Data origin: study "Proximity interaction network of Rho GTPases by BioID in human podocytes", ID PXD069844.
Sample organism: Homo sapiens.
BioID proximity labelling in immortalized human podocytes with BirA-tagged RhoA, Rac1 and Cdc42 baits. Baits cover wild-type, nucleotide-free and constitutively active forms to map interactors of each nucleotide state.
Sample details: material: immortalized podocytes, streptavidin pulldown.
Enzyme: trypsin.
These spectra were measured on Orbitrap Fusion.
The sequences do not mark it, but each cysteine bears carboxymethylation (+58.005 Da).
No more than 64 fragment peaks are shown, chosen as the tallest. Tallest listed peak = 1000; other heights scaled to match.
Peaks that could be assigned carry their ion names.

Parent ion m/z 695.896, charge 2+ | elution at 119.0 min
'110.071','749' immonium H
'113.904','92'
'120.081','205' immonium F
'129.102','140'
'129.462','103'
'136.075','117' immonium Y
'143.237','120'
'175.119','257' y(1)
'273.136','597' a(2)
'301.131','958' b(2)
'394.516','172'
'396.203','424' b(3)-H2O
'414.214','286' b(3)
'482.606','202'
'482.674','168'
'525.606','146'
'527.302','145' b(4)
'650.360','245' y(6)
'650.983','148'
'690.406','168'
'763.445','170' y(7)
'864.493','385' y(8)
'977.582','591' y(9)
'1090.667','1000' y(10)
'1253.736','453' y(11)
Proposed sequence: HYLLTLFSVAAR
Posterior probability: 99%
Other candidates: -
Calculated mass: 1389.7769 Da
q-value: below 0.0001
From protein: A disintegrin and metalloproteinase with thrombospondin motifs 1 (ADAMTS1, Q9UHI8)
Protein's organism: Homo sapiens
Order taken from the database: F7-A11